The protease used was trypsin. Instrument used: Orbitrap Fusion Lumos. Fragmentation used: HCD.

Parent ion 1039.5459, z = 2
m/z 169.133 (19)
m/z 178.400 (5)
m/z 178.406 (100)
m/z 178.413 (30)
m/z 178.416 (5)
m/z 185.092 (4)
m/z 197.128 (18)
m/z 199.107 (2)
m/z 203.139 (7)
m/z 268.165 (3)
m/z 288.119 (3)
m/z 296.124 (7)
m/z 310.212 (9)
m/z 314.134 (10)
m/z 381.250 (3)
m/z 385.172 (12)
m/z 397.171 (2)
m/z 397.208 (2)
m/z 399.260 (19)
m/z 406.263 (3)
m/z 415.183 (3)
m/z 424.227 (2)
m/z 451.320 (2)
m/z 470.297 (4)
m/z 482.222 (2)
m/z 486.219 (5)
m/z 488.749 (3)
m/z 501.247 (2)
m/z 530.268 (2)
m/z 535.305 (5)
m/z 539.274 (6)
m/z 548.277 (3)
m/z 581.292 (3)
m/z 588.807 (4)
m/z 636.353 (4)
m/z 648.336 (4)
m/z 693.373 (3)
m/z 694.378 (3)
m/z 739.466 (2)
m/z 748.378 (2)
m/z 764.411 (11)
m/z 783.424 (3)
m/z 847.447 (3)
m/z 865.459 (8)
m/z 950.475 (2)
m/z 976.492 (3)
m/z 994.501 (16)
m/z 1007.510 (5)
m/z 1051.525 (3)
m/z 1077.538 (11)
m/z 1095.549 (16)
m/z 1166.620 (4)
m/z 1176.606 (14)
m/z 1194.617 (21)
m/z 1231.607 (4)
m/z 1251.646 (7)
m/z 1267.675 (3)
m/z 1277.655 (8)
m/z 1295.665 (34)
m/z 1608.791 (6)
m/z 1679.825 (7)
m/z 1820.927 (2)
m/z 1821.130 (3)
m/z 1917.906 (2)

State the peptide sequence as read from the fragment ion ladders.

Precursor (2+) at m/z 1039.5459: neutral mass 2077.077 Da.

y series, C-terminal residue first, counted from water plus a proton (19.018):
y2 203.139: +184.121 = maybe A + L/I; order not shown
y4 399.260: +196.121 = maybe P + V; order not shown
y5 470.297: +71.037 = A
y 783.424: +313.127 = residues left unassigned
From the final y ion to the full peptide (MH+): 1294.66 = residues left unassigned

b series, N-terminal residue first, counted from a proton (1.007):
b1 406.263: +405.256 = T with the terminal +304.21
b2 535.305: +129.042 = E
b3 636.353: +101.048 = T
b4 693.373: +57.020 = G
b5 764.411: +71.038 = A
b6 865.459: +101.048 = T
b7 994.501: +129.042 = E
b8 1095.549: +101.048 = T
b9 1194.617: +99.068 = V
b10 1295.665: +101.048 = T
b 1608.791: +313.126 = residues left unassigned
b 1679.825: +71.034 = A

Sequence with mass gaps: [TMTpro]-TETGATETVT[313.126 Da]A[196.121 Da][184.121 Da].

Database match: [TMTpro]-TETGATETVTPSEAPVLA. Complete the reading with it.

- PSE: calculated 313.127, observed 313.126
- PV: calculated 196.121, observed 196.121
- LA: calculated 184.121, observed 184.121
The peptide's calculated mass is 2077.075 Da.

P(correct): 99%
Peak annotations:
m/z 203.139: y2
m/z 399.260: y4
m/z 470.297: y5
m/z 783.424: y8
m/z 406.263: b1
m/z 535.305: b2
m/z 636.353: b3
m/z 693.373: b4
m/z 764.411: b5
m/z 865.459: b6
m/z 994.501: b7
m/z 1095.549: b8
m/z 1194.617: b9
m/z 1295.665: b10
m/z 1608.791: b13
m/z 1679.825: b14
m/z 381.250: y4-H2O
m/z 847.447: b6-H2O
m/z 976.492: b7-H2O
m/z 1077.538: b8-H2O
m/z 1176.606: b9-H2O
m/z 1277.655: b10-H2O
m/z 1166.620: a9
m/z 1267.675: a10
m/z 268.165: int. APV
m/z 288.119: int. ETG
m/z 296.124: int. PSE-H2O
m/z 310.212: int. PVL
m/z 314.134: int. PSE
m/z 385.172: int. PSEA
m/z 397.208: int. EAPV
m/z 415.183: int. TPSE
m/z 482.222: int. PSEAP
m/z 581.292: int. PSEAPV